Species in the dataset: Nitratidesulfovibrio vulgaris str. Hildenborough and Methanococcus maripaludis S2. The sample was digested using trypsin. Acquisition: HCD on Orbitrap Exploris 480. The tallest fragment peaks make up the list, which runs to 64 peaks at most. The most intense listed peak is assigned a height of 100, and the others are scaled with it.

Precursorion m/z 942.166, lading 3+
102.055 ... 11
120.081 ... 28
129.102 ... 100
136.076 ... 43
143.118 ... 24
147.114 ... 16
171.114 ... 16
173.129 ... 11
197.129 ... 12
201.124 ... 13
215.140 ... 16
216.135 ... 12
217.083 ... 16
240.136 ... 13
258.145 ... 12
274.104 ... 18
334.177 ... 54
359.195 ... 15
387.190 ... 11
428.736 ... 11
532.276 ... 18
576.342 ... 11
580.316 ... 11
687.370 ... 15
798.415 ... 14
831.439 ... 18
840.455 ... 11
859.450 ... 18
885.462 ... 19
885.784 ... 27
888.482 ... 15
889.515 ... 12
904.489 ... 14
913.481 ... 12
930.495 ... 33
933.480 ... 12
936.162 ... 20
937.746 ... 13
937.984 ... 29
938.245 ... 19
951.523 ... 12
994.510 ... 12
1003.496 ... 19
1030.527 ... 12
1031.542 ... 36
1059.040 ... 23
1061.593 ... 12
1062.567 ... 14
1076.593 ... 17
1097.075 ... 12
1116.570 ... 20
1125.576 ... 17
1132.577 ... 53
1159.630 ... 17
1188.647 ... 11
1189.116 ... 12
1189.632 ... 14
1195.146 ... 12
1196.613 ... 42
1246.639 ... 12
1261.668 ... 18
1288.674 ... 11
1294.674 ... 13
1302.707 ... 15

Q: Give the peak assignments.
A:
mz,ion
147.114,y1
532.276,y5
859.450,y8
930.495,y9
1031.542,y10
1159.630,y11
580.316,y11(2+)
1288.674,y12
937.984,y17(2+)
994.510,y18(2+)
1059.040,y19(2+)
1132.577,y20(2+)
1196.613,y21(2+)
171.114,b2
334.177,b3
1294.674,b11
129.102,y1-18
258.145,y2-18
913.481,y9-17
885.462,y16-18(2+)
143.118,a2
936.162,precursor-18(3+)
173.129,int IS-28
201.124,int IS
359.195,int EKT
387.190,int EEK
102.055,E immonium
120.081,F immonium
136.076,Y immonium

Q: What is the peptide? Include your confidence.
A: AVYVKFEISQELEEKTAEVVANAEK [0.99]

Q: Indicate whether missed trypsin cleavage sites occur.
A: Missed cleavages: 2; C-terminal to K5 and K15.

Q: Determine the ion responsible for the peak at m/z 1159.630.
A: At m/z 1159.630: y11, corresponding to the last 11 residues (KTAEVVANAEK), charge 1+.

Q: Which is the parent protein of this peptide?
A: Large ribosomal subunit protein eL8 (rpl7ae, P62426, Methanococcus maripaludis), residues 2 to 26.

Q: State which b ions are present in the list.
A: b2, b3 and b11.